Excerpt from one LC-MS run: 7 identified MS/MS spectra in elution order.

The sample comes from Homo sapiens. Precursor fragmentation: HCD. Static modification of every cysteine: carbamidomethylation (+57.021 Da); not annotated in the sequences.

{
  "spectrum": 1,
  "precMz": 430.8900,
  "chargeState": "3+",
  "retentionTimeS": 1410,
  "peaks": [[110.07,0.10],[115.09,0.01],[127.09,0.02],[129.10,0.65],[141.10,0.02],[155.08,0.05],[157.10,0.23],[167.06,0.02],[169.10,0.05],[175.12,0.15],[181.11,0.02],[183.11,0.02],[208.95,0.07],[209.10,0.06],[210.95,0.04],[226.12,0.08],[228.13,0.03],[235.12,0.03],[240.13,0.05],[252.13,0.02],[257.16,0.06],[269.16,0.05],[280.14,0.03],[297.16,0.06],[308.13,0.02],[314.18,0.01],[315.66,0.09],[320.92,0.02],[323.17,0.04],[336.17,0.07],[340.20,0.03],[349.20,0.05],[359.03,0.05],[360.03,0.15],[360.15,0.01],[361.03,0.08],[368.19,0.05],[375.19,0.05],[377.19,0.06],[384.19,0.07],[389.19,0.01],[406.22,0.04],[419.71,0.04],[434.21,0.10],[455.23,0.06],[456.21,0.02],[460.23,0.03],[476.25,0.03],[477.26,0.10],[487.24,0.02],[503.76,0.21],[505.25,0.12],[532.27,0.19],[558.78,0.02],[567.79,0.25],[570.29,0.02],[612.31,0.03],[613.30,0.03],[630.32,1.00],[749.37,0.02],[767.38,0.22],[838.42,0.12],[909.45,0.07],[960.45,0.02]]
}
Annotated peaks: 175.12 y1 +R | 476.25 y4 +VSD | 630.32 y6 +PG | 315.66 y6²⁺ | 767.38 y7 +H | 384.19 y7²⁺ | 838.42 y8 +A | 419.71 y8²⁺ | 909.45 y9 +A | 455.23 y9²⁺ | 503.76 y10²⁺ +P | 532.27 y11²⁺ +G | 567.79 y12²⁺ +A | 157.10 b2 +GV | 228.13 b3 +A | 558.78 b13²⁺ | 360.15 y3-NH3 | 612.31 y6-H2O | 613.30 y6-NH3 | 749.37 y7-H2O | 375.19 y7-H2O²⁺ | 129.10 a2 | 127.09 int GP-CO | 141.10 int PA-CO | 155.08 int GP | 169.10 int PA | 181.11 int AH-CO | 209.10 int AH | 226.12 int AGP | 235.12 int HP | 240.13 int PAA | 280.14 int AAH | 297.16 int AGPA | 377.19 int PAAH | 456.21 int PGVSD | 110.07 imm(H)
Sequence: GVAGPAAHPGVSDR
ID confidence: secure
Modified residues: none
Chemical formula: C54H87N19O18
Precursor mass error: +0.4 ppm

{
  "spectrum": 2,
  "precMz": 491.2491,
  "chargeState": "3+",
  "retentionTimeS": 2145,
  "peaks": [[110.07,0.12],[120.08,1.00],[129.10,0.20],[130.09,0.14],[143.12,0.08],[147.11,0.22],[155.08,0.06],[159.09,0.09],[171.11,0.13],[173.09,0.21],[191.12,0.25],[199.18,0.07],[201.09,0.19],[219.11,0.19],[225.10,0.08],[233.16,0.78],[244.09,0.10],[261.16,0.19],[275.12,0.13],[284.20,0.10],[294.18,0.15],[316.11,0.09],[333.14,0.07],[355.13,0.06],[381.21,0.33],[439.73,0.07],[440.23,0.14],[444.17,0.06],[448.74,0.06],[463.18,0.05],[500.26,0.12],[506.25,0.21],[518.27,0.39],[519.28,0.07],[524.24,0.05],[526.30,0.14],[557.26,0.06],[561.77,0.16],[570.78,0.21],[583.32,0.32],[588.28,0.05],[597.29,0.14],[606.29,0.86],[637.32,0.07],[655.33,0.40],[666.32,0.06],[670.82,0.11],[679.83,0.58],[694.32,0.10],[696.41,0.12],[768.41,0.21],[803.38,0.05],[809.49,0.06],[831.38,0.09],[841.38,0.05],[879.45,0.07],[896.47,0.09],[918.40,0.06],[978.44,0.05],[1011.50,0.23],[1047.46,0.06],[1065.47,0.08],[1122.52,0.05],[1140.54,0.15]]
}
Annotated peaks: 147.11 y1 +K | 294.18 y2 +F | 381.21 y3 +S | 518.27 y4 +H | 655.33 y5 +H | 768.41 y6 +L | 896.47 y7 +Q | 448.74 y7²⁺ | 1011.50 y8 +D | 506.25 y8²⁺ | 1140.54 y9 +E | 570.78 y9²⁺ | 606.29 y10²⁺ +A | 679.83 y11²⁺ +F | 261.16 b2 +IF | 129.10 y1-H2O | 130.09 y1-NH3 | 500.26 y4-H2O | 637.32 y5-H2O | 879.45 y7-NH3 | 439.73 y7-H2O²⁺ | 440.23 y7-NH3²⁺ | 1122.52 y9-H2O | 561.77 y9-H2O²⁺ | 597.29 y10-H2O²⁺ | 670.82 y11-H2O²⁺ | 233.16 a2 | 173.09 int AE-CO | 191.12 int FA-CO | 201.09 int AE | 219.11 int FA | 225.10 int HS | 244.09 int DQ | 275.12 int HH | 316.11 int AED | 444.17 int AEDQ | 463.18 int FAED | 110.07 imm(H) | 120.08 imm(F)
Sequence: IFAEDQLHHSFK
ID confidence: secure
Modified residues: none
Chemical formula: C68H98N18O19
Precursor mass error: -0.1 ppm

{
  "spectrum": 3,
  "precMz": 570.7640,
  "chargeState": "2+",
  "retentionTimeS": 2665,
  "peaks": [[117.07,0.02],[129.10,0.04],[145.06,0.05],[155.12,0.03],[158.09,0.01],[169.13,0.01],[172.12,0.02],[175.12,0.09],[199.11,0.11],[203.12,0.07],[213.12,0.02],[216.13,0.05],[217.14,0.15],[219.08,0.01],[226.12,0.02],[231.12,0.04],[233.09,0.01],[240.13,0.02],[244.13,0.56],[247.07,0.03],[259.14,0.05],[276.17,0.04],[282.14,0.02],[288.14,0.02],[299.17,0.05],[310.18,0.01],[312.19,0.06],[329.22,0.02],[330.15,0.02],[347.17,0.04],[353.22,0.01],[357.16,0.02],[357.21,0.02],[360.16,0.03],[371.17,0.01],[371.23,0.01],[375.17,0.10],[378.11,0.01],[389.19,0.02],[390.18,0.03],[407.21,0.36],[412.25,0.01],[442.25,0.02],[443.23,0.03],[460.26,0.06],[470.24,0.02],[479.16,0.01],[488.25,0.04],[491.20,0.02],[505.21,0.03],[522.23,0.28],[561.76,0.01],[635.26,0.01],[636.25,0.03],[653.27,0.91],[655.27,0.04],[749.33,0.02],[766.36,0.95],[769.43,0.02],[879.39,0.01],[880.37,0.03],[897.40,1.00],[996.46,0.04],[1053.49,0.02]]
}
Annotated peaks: 175.12 y1 +R | 276.17 y2 +T | 407.21 y3 +M | 522.23 y4 +N(+0.98) | 653.27 y5 +M | 766.36 y6 +L | 897.40 y7 +M | 996.46 y8 +V | 1053.49 y9 +G | 145.06 b2 +SG | 244.13 b3 +V | 375.17 b4 +M | 488.25 b5 +L | 158.09 y1-NH3 | 259.14 y2-NH3 | 390.18 y3-NH3 | 505.21 y4-NH3 | 635.26 y5-H2O | 636.25 y5-NH3 | 749.33 y6-NH3 | 879.39 y7-H2O | 880.37 y7-NH3 | 226.12 b3-H2O | 357.16 b4-H2O | 470.24 b5-H2O | 117.07 a2 | 216.13 a3 | 347.17 a4 | 460.26 a5 | 561.76 parent-H2O²⁺ | 203.12 int VM-CO | 219.08 int MN(+0.98)-CO | 231.12 int VM | 233.09 int MT | 247.07 int MN(+0.98) | 288.14 int GVM | 360.16 int LMN(+0.98) | 378.11 int MN(+0.98)M | 479.16 int MN(+0.98)MT | 491.20 int MLMN(+0.98)
Sequence: SGVMLMN(+0.98)MTR
ID confidence: secure
Modified residues: deamidation on N7
Chemical formula: C45H81N13O15S3
Precursor mass error: -0.2 ppm

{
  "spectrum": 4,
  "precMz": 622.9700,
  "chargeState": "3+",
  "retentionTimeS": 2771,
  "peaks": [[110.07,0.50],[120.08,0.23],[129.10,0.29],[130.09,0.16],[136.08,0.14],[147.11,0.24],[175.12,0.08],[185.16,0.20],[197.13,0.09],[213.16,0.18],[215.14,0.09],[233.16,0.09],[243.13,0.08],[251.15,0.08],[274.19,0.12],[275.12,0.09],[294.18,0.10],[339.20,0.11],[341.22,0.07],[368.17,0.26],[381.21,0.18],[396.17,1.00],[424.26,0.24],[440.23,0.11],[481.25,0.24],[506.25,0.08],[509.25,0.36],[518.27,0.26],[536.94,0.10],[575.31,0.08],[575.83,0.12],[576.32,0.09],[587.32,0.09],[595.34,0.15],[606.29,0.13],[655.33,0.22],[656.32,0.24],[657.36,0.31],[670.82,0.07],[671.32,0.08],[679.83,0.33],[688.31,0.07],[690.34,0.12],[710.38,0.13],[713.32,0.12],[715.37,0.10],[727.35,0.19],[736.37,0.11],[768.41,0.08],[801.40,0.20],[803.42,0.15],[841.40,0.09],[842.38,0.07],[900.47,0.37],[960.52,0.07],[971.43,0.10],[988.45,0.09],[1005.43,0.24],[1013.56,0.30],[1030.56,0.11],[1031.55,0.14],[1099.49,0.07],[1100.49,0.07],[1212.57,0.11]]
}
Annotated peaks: 147.11 y1 +K | 294.18 y2 +F | 381.21 y3 +S | 518.27 y4 +H | 655.33 y5 +H | 768.41 y6 +L | 506.25 y8²⁺ +DQ | 606.29 y10²⁺ +AE | 679.83 y11²⁺ +F | 736.37 y12²⁺ +I | 536.94 y13³⁺ +H | 396.17 b3 +(-17.03)-QFH | 509.25 b4 +I | 656.32 b5 +F | 727.35 b6 +A | 971.43 b8 +ED | 1099.49 b9 +Q | 1212.57 b10 +L | 129.10 y1-H2O | 130.09 y1-NH3 | 440.23 y7-NH3²⁺ | 670.82 y11-H2O²⁺ | 671.32 y11-NH3²⁺ | 368.17 a3 | 481.25 a4 | 251.15 int HI | 275.12 int HH | 110.07 imm(H) | 120.08 imm(F) | 1100.49 b9 isotope
Sequence: (-17.03)-QFHIFAEDQLHHSFK
ID confidence: secure
Modified residues: cyclisation to pyroglutamate on the N-terminus
Chemical formula: C88H119N23O23
Precursor mass error: +1.7 ppm

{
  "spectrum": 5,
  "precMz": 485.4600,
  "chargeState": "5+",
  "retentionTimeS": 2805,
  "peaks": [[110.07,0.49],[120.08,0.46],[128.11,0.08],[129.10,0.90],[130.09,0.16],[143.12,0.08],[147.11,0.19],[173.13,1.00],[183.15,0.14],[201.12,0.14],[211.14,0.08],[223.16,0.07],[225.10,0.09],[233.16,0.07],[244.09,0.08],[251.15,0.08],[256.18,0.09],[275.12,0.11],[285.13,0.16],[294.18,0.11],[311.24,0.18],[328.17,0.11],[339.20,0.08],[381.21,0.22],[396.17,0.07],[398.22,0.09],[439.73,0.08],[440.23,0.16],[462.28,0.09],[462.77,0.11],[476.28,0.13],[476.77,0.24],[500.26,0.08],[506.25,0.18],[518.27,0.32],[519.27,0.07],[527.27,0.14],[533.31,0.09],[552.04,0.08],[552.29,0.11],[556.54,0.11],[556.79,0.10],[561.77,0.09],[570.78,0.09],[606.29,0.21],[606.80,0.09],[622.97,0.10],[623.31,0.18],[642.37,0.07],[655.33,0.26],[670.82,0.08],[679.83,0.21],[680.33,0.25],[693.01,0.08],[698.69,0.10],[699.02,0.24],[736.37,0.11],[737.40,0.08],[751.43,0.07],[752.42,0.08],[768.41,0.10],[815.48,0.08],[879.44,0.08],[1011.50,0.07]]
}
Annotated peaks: 147.11 y1 +K | 294.18 y2 +F | 381.21 y3 +S | 518.27 y4 +H | 655.33 y5 +H | 328.17 y5²⁺ | 768.41 y6 +L | 1011.50 y8 +DQ | 506.25 y8²⁺ | 570.78 y9²⁺ +E | 679.83 y11²⁺ +FA | 736.37 y12²⁺ +I | 698.69 y17³⁺ | 201.12 b2 +SI | 476.28 b8²⁺ | 552.29 b14³⁺ | 129.10 y1-H2O | 130.09 y1-NH3 | 500.26 y4-H2O | 879.44 y7-NH3 | 439.73 y7-H2O²⁺ | 440.23 y7-NH3²⁺ | 561.77 y9-H2O²⁺ | 670.82 y11-H2O²⁺ | 173.13 a2 | 183.15 int PL-CO | 211.14 int PL | 223.16 int HI-CO | 225.10 int HS | 244.09 int DQ | 251.15 int HI | 275.12 int HH | 285.13 int FH | 339.20 int PLQ | 398.22 int FHI | 110.07 imm(H) | 120.08 imm(F) | 680.33 y11²⁺ isotope | 699.02 y17³⁺ isotope
Sequence: SIKPLQFHIFAEDQLHHSFK via the M+1 peak
ID confidence: probable
Modified residues: none
Chemical formula: C114H168N30O29

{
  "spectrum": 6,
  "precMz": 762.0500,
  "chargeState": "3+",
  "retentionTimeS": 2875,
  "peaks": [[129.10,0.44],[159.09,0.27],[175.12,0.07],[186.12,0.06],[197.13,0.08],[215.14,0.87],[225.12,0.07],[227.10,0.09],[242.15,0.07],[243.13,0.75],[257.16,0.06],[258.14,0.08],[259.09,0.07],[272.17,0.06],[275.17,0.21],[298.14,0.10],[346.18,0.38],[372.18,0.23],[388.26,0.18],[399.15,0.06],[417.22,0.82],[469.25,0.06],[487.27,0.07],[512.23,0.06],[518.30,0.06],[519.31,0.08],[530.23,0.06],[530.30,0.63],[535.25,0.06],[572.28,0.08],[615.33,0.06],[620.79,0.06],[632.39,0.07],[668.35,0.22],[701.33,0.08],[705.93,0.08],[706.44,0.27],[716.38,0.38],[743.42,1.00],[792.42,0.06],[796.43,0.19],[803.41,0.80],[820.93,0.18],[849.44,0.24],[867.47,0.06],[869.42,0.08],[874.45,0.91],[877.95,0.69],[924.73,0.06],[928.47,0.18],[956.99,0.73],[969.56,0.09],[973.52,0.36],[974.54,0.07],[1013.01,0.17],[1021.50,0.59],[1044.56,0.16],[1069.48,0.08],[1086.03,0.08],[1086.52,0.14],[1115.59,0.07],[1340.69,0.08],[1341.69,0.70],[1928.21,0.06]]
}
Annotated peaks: 175.12 y1 +R | 346.18 y4 +GGG | 417.22 y5 +A | 530.30 y6 +L | 716.38 y7 +W | 803.41 y8 +S | 874.45 y9 +A | 973.52 y10 +V | 487.27 y10²⁺ | 1044.56 y11 +A | 1115.59 y12 +A | 1341.69 y14 +PQ(+0.98) | 792.42 y17²⁺ +GGK | 820.93 y18²⁺ +G | 849.44 y19²⁺ +G | 877.95 y20²⁺ +G | 928.47 y21²⁺ +T | 956.99 y22²⁺ +G | 1021.50 y23²⁺ +E | 1086.03 y24²⁺ +E | 243.13 b2 +LE | 372.18 b3 +E | 620.79 b14²⁺ | 225.12 b2-H2O | 512.23 b5-H2O | 215.14 a2 | 186.12 int GK | 227.10 int PQ(+0.98) | 242.15 int AAV | 258.14 int VAS | 259.09 int EE | 298.14 int PQ(+0.98)A | 159.09 imm(W)
Sequence: LEEGTGGGGGKPQ(+0.98)AAVASWLAGGGR
ID confidence: secure
Modified residues: deamidation on Q13
Chemical formula: C97H154N30O34
Precursor mass error: +1.7 ppm

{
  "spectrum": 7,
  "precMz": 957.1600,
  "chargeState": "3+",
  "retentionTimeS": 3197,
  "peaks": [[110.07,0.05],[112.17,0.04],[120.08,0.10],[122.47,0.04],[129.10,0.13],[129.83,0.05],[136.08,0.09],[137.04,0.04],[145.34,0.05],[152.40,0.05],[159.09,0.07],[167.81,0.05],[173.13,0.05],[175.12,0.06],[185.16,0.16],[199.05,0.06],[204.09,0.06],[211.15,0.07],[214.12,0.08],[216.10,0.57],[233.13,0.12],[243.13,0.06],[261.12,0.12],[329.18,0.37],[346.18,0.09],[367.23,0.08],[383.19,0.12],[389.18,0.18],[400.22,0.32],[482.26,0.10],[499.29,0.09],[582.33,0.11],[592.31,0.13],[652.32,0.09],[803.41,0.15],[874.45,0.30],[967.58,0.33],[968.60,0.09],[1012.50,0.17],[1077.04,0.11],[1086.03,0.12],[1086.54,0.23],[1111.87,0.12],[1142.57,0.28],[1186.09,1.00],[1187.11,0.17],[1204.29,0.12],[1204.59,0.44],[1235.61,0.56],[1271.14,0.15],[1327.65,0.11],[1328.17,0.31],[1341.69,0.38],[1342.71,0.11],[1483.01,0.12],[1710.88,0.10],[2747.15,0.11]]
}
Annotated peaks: 175.12 y1 +R | 346.18 y4 +GGG | 803.41 y8 | 874.45 y9 +A | 1341.69 y14 | 1086.03 y24²⁺ | 1142.57 y25²⁺ +L | 1186.09 y26²⁺ +S | 1271.14 y28²⁺ +AV | 216.10 b2 +SQ | 329.18 b3 +L | 400.22 b4 +A | 499.29 b5 +V | 1012.50 y23-H2O²⁺ | 482.26 b5-NH3 | 243.13 int LE | 159.09 imm(W)
Sequence: SQLAVSLEEGTGGGGGKPQ(+0.98)AAVASWLAGGGR
ID confidence: probable
Modified residues: deamidation on Q19
Chemical formula: C122H197N37O43
Precursor mass error: +7.5 ppm